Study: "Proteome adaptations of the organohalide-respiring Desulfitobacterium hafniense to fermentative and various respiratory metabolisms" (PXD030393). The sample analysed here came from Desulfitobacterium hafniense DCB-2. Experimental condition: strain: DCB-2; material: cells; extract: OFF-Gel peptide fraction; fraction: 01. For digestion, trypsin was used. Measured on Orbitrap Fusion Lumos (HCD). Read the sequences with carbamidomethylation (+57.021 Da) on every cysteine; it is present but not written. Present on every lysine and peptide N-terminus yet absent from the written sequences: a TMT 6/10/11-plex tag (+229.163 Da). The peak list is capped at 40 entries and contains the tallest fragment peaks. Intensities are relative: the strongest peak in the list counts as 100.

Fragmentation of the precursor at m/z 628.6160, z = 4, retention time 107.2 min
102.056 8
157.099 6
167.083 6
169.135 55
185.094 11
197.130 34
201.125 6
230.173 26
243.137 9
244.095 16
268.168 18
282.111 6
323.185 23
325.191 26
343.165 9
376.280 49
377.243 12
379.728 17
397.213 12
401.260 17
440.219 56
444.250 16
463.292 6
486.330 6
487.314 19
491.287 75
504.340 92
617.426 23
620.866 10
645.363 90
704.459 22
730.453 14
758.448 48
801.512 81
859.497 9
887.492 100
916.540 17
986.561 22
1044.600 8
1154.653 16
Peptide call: FNPGLEVVSVPVQDPSIQK - confident
PTMs: only the fixed ones
Elemental formula: C109[13C]8H189N25[15N]2O33
Calculated monoisotopic mass: 2510.4150 Da
Matched intensity: 94%
Bond coverage: 14 of 18
Protein: Peptidoglycan-binding LysM (Dhaf_2273, B8FSU3)
Precursor neutral mass: 2510.435 Da
Order not shown by the fragments: P3-G4, V8-V10, P11-V12
Marked peaks:
mz,ion
102.056,Imm-E
157.099,internal-PS-CO
167.083,internal-PS-H2O
169.135,internal-VP-CO
185.094,internal-PS
197.130,internal-VP
201.125,internal-SI
230.173,tag ion
243.137,internal-LE
244.095,internal-QD
268.168,internal-PGL
325.191,internal-PVQ
343.165,internal-VQD
376.280,y(1)
377.243,b(1)
397.213,internal-PGLE
401.260,y(5)++
440.219,internal-PVQD
463.292,a(2)
486.330,y(2)-H2O
487.314,y(2)-NH3
491.287,b(2)
504.340,y(2)
617.426,y(3)
620.866,y(9)++
645.363,b(4)
704.459,y(4)
730.453,a(5)
758.448,b(5)
801.512,y(5)
859.497,a(6)
887.492,b(6)
916.540,y(6)
986.561,b(7)
1044.600,y(7)
1154.653,b(9)-H2O